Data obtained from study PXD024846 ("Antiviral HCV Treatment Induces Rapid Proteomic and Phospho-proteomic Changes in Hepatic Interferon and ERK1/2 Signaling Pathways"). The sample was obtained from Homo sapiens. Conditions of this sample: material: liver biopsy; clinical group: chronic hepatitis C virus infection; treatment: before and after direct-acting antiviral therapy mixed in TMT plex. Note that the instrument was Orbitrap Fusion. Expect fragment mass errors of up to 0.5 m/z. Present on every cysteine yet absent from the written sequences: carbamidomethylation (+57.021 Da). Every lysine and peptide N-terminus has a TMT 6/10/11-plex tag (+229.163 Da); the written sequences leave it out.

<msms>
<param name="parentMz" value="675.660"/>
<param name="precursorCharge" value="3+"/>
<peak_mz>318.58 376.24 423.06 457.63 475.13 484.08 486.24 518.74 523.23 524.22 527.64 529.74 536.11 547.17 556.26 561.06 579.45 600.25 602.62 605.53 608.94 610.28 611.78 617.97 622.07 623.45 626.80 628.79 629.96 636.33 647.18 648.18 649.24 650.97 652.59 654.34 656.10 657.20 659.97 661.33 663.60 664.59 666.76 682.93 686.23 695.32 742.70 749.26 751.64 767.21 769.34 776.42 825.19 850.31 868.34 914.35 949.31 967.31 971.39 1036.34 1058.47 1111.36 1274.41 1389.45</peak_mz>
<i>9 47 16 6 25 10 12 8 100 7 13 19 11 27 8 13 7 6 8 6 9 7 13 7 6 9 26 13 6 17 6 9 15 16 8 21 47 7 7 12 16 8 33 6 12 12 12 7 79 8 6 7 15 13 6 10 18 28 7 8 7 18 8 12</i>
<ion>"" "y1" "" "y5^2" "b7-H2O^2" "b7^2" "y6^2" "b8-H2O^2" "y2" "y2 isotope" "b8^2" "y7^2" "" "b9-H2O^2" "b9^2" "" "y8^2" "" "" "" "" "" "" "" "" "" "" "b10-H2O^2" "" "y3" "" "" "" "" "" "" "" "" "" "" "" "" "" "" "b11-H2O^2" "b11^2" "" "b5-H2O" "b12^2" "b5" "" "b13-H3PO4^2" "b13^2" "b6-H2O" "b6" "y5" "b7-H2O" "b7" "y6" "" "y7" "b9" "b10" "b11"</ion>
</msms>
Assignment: S[Phospho]PDSATVSGYDIM[Oxidation]K (85%); SPDS[Phospho]ATVSGYDIM[Oxidation]K (15%)
The peaks do not settle the modification site.
Modified residues: phosphorylation on S1 and oxidation on M13; Calculated mass: 2023.9579 Da; Bond coverage: 9 of 13; Source protein: Myosin phosphatase Rho-interacting protein (MPRIP, Q6WCQ1); Residues: 977-990; Residues whose order the peaks leave open: S1-A5